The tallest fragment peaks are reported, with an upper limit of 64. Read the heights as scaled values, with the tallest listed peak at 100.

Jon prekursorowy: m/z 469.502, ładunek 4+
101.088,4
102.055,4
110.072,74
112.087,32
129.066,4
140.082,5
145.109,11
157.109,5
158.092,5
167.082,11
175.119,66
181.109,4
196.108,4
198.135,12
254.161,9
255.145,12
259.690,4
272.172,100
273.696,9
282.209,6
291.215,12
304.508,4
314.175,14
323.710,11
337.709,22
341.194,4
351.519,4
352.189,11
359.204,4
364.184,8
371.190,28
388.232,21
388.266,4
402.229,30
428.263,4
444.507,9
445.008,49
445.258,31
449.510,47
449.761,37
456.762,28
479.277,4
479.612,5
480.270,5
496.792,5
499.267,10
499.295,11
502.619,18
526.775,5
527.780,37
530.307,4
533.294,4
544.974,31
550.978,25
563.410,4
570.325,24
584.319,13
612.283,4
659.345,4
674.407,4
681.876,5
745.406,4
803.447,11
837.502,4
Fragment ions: 175.12 y1, 272.17 y2, 674.41 b4, 337.71 b4(2+), 803.45 b5, 402.23 b5(2+), 314.18 b6(3+), 499.27 b7(2+), 527.78 b8(2+), 352.19 b8(3+), 584.32 b9(2+), 479.61 b11(3+), 157.11 y1-H2O, 158.09 y1-NH3, 254.16 y2-H2O, 255.15 y2-NH3, 341.19 y3-H3PO4, 837.50 y8-H3PO4, 445.01 prec-H3PO4(4+), 102.06 imm. E, 110.07 imm. H, 112.09 imm. R-NH3, 145.11 tag ion, 445.26 prec-H3PO4(4+)+i
ID: [iTRAQ4plex]-GAK[iTRAQ4plex]EEHGGLIRS[Phospho]PR (prob. 0.99)
Calculated monoisotopic mass: 1873.9767 Da
Intensity explained: 56%
Backbone bonds with an ion: 9 of 13
Source protein: Splicing factor U2AF 65 kDa subunit (U2af2, P26369)
Location: 68-81
Taxon: Mus musculus
Observed mass: 1873.979 Da
Order taken from the database: G1-E4, I10-R11

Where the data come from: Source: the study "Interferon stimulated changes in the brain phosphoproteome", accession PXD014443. The biological material was derived from Mus musculus. Sample conditions: material: primary astrocytes; extract: singly phosphorylated peptides; fraction: 2. Protease used: trypsin. The spectra were recorded on Q Exactive.